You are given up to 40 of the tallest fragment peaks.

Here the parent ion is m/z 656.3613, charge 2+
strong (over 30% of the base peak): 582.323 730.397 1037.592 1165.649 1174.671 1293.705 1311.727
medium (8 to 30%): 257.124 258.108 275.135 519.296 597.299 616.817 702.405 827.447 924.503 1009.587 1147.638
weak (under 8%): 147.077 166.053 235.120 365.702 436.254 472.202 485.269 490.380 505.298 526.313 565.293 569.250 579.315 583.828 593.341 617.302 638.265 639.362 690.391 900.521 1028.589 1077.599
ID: HPREPLPPIQQ - 99%
Theoretical neutral mass: 1310.7095 Da
Precursor mass error: -1.1 ppm
Share of listed intensity explained: 66%
Bonds covered: 7 of 10
Protein: X-ray repair cross-complementing protein 5 (XRCC5, P13010)
Organism: Homo sapiens
Precursor neutral mass: 1310.708 Da
Peak identities:
730.397	b6
582.323	y5
1037.592	b9
1174.671	y10
1165.649	b10
827.447	b7
1009.587	a9
924.503	b8
257.124	y2-H2O
258.108	y2-NH3
702.405	a6
1147.638	b10-H2O
275.135	y2
519.296	b9++
1077.599	y9
235.120	b2
147.077	y1
436.254	int. PPIQ
485.269	y4
593.341	int. PREPL
690.391	int. PREPLP
365.702	b6++
579.315	y10-NH3++
565.293	y5-NH3

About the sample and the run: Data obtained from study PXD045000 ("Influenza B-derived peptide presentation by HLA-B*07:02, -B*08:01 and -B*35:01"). The sample under study is from Homo sapiens. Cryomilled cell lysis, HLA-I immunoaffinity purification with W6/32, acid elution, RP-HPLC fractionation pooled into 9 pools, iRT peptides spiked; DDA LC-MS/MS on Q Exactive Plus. Experimental condition: strain: C1R.B*07:02; material: B-lymphoblastoid cells; genotype: transfected with HLA-B*07:02; treatment: uninfected; extract: HLA class I peptides immunopurified with W6/32 antibody; fraction: pool 2. There was no protease digestion in this experiment.